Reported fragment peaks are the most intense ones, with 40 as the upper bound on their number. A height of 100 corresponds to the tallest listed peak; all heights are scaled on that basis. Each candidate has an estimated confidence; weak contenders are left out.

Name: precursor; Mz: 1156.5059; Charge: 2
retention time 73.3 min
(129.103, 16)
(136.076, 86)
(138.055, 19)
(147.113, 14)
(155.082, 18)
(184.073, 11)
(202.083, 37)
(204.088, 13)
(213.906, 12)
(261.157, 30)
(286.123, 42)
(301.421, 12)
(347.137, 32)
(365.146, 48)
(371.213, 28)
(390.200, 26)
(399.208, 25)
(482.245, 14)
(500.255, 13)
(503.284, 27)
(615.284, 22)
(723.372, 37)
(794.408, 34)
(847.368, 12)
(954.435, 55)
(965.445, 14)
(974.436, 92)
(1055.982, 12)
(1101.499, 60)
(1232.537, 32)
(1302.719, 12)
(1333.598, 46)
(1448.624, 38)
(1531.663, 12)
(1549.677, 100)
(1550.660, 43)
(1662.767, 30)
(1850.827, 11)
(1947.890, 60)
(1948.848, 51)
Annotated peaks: 1549.677 = y14, 974.436 = y18^2, 136.076 = imm(Y), 1101.499 = y10, 1947.890 = y18, 954.435 = y9, 365.146 = b3, 1333.598 = y12, 286.123 = PGM internal, 1448.624 = y13, 723.372 = y7, 202.083 = b2, 794.408 = y8, 1232.537 = y11, 347.137 = b3-H2O, 1662.767 = y15, 261.157 = y3, 503.284 = y5, 390.200 = y4, 399.208 = PGMI internal, 615.284 = PGMITD internal, 155.082 = PG internal, 129.103 = y1-H2O, 147.113 = y1, 965.445 = y18-H2O^2, 500.255 = PGMIT internal, 1055.982 = y19^2, 847.368 = b8-NH3, 1531.663 = y14-H2O, 184.073 = b2-H2O, 1850.827 = y17
Hits:
1. NSYPGMITDTMFC[+57.0215]AGYLEGGK [99%]
Formula: C100H150N24O33S3
Theoretical neutral mass: 2310.9959 Da
Cleavages seen: 16 of 20
Observed mass: 2310.997 Da
Residues whose order the peaks leave open: N1-S2, G5-M6, G15-Y16

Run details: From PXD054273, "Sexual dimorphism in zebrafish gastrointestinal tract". Sample origin: Danio rerio. Recorded for this sample: material: gastrointestinal tract. Digestion was done with trypsin. The instrument in this experiment was Q Exactive HF; ions were fragmented by HCD.